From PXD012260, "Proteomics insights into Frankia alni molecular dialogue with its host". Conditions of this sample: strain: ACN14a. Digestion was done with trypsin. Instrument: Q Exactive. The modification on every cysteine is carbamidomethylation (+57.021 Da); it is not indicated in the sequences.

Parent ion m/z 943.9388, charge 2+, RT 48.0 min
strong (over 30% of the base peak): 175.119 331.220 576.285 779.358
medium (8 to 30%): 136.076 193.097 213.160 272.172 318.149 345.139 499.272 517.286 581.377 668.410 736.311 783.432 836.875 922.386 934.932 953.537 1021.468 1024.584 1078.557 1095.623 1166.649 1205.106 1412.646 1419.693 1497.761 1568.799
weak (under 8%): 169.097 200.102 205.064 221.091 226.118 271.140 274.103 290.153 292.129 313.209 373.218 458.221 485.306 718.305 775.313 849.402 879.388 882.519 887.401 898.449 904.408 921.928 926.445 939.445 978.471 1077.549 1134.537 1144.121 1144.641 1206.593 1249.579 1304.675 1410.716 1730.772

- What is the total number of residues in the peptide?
  Its length is 16 residues.

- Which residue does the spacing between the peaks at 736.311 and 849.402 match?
  The residue mass of leucine or isoleucine (L/I) is 113.084, which matches the gap of 113.091.

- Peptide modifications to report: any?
  No, there is none to report.

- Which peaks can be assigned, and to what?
  immonium Y at 136.08, y1 at 175.12, internal LV at 213.16, internal TDG at 274.10, internal GAY at 292.13, y2-H2O at 313.21, y2 at 331.22, internal TDGA at 345.14, b5 at 458.22, y4-H2O at 499.27, y4 at 517.29, y9 2+ at 576.29, b7-H2O at 718.31, b7 at 736.31, y6-NH3 at 775.31, y13 2+ at 779.36, y14 2+ at 836.88, b8 at 849.40, y15 2+ at 887.40, y7-NH3 at 922.39, prec-H2O 2+ at 934.93, y8-NH3 at 1021.47, y9-NH3 at 1134.54, y10-NH3 at 1249.58, y11-NH3 at 1412.65

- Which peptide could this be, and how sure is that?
  LTDGAYDLVFCDADRR, probability 99%

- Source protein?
  Methyltransferase (O-methyltransferase) (FRAAL6092, Q0RCV8), residues 126 to 141.

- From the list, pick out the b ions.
  b5, b7 and b8.